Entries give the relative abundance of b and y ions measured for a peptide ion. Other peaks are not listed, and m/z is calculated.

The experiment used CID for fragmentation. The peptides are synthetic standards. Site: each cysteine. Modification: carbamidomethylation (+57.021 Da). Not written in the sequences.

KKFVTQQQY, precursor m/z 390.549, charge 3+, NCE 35
129.102 1 b2^2
182.081 13 y1
252.171 1 b4^2
257.197 1 b2
302.694 1 b5^2
310.140 1 y2
366.724 4 b6^2
404.266 1 b3
430.753 12 b7^2
438.198 1 y3
494.782 100 b8^2
503.334 1 b4
521.272 1 y8^2
566.257 1 y4
604.382 1 b5
667.305 1 y5
732.440 1 b6
860.499 1 b7

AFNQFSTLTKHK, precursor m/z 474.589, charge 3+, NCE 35
142.589 1 y2^2
147.113 1 y1
219.113 16 b2
257.161 1 y4^2
284.172 2 y2
313.703 1 y5^2
333.156 1 b3
364.227 1 y6^2
407.743 3 y7^2
412.267 1 y3
461.214 2 b4
481.277 2 y8^2
513.314 2 y4
545.306 10 y9^2
569.798 1 b10^2
602.328 100 y10^2
608.283 3 b5
626.398 1 y5
638.328 2 b11^2
675.862 13 y11^2
695.315 1 b6
727.446 1 y6
796.362 1 b7
814.478 1 y7
909.446 1 b8
961.547 1 y8
1010.494 1 b9
1138.589 1 b10

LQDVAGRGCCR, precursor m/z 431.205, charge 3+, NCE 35
168.078 1 y2^2
175.119 1 y1
242.150 11 b2
248.094 1 y3^2
276.604 1 y4^2
335.150 1 y2
357.177 3 b3
370.706 1 b7^2
383.166 2 y6^2
399.217 1 b8^2
418.684 8 y7^2
456.245 1 b4
468.219 8 y8^2
479.232 1 b9^2
495.180 1 y3
525.732 100 y9^2
527.282 2 b5
552.202 1 y4
559.247 1 b10^2
584.304 1 b6
589.761 16 y10^2
740.405 1 b7
935.430 1 y8